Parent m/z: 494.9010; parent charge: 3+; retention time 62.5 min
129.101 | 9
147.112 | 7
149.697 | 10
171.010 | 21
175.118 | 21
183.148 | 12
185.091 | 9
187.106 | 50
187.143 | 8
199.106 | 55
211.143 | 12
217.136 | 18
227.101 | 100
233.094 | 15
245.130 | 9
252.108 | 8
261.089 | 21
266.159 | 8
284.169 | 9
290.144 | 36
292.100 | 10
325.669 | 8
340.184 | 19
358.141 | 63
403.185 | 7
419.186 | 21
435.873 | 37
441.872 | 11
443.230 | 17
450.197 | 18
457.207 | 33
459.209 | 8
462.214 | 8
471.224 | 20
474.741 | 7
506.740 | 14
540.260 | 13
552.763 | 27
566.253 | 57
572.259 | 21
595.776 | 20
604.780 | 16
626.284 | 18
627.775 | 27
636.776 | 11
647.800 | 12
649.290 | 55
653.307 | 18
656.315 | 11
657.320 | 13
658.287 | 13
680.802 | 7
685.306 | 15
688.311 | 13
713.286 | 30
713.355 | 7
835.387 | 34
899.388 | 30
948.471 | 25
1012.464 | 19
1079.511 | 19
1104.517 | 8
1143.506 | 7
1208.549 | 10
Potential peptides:
1. LPEMLK[+58.0055]M[+15.9949]FEDR - 75%
2. something unlisted - 25%
Neutral mass: 1481.681 Da
Fragment matches: 175.118 = y1, 183.148 = a2, 211.143 = b2, 290.144 = y2, 340.184 = b3, 358.141 = internal PEM, 419.186 = y3, 443.230 = a4, 450.197 = y6(2+), 457.207 = y10(3+), 471.224 = b4, 474.741 = y7-CH4SO(2+), 506.740 = y7(2+), 540.260 = y8-CH4SO(2+), 566.253 = y4, 572.259 = y8(2+), 604.780 = y9-CH4SO(2+), 627.775 = y9-H2O(2+), 636.776 = y9(2+), 649.290 = y5-CH4SO, 653.307 = y10-CH4SO(2+), 657.320 = internal PEMLK[+58.0055], 685.306 = y10(2+), 713.286 = y5, 835.387 = y6-CH4SO, 899.388 = y6, 948.471 = y7-CH4SO, 1012.464 = y7, 1079.511 = y8-CH4SO, 1143.506 = y8, 1208.549 = y9-CH4SO

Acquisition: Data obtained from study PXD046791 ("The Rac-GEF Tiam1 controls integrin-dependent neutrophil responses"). Sample species: Mus musculus. The peptides come from proteins digested with trypsin. Run on Orbitrap Fusion Lumos, fragmented with HCD.